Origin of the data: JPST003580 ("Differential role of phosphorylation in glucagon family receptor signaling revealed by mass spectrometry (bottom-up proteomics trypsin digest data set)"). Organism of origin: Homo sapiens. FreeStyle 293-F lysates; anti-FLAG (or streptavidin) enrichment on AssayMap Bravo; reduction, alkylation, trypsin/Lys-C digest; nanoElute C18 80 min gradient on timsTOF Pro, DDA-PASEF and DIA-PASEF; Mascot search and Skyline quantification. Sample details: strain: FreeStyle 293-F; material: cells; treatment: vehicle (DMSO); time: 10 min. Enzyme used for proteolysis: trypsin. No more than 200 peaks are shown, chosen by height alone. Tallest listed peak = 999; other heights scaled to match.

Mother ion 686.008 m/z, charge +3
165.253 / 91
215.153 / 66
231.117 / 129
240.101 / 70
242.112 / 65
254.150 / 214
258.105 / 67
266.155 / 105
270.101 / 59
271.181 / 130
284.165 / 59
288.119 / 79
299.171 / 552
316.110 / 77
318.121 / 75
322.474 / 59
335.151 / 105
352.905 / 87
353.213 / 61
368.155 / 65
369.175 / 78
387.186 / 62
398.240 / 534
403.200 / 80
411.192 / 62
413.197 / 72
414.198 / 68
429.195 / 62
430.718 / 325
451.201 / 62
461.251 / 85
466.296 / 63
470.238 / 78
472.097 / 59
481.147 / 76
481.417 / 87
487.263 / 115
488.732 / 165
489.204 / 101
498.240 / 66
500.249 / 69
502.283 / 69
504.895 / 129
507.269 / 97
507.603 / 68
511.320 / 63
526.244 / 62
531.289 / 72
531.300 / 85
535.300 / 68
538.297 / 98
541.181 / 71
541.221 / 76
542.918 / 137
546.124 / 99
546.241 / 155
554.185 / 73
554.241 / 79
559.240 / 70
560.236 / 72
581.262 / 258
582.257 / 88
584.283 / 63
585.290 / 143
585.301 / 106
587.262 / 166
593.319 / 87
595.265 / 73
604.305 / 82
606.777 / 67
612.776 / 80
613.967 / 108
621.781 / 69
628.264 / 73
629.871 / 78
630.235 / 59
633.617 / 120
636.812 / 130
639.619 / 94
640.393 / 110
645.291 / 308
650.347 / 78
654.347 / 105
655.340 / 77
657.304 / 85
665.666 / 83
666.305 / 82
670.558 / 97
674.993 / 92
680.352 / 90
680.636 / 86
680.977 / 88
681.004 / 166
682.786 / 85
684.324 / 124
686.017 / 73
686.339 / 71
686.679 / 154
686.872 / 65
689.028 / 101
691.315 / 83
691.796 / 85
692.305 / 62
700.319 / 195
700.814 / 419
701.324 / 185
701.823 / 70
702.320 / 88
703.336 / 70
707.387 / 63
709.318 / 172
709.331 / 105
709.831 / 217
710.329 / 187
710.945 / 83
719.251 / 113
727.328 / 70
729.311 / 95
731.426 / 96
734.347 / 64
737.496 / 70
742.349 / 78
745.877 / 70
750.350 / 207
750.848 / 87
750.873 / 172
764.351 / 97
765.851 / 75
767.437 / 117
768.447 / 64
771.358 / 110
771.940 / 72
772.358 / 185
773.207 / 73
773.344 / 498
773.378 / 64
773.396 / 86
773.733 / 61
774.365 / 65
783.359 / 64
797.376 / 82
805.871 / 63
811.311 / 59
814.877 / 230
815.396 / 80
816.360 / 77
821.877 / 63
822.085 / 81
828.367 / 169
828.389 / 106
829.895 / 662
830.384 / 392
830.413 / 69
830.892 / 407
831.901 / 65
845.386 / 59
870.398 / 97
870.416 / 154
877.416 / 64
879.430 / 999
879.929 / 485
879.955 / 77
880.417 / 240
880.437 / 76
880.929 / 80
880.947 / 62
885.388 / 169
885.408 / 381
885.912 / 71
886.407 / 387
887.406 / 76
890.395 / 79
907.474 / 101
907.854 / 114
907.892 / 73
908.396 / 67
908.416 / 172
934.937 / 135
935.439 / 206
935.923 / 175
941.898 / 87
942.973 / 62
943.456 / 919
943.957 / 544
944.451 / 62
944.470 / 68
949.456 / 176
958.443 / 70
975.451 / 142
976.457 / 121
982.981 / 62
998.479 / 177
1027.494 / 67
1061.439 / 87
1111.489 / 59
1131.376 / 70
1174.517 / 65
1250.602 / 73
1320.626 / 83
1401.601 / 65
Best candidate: (+57.02)-IQVLQQQADDAEERAER (probable)
PTMs: carbamidomethylation on the N-terminus
Matched intensity: 34%
Precursor neutral mass: 2055.002 Da
What each peak is: 879.430 -> y15²⁺, 943.456 -> y16²⁺, 829.895 -> y14²⁺, 299.171 -> b2, 943.957 -> y16²⁺ M+1, 398.240 -> b3, 773.344 -> y13²⁺, 879.929 -> y15²⁺ M+1, 700.814 -> y12-NH3²⁺, 430.718 -> y7²⁺, 645.291 -> y11²⁺, 581.262 -> y10²⁺, 935.439 -> y16-NH3²⁺ M+1, 700.319 -> y12-H2O²⁺, 772.358 -> y6-NH3, 709.318 -> y12²⁺, 870.416 -> y15-H2O²⁺, 975.451 -> y8, 934.937 -> y16-NH3²⁺, 271.181 -> a2, 976.457 -> y8 M+1, 767.437 -> b6, 266.155 -> y4²⁺, 764.351 -> y13-H2O²⁺, 531.300 -> y4, 880.437 -> y15²⁺ M+2, 1250.602 -> b11-NH3, 768.447 -> b6 M+1, 511.320 -> b4, 944.451 -> y16²⁺ M+2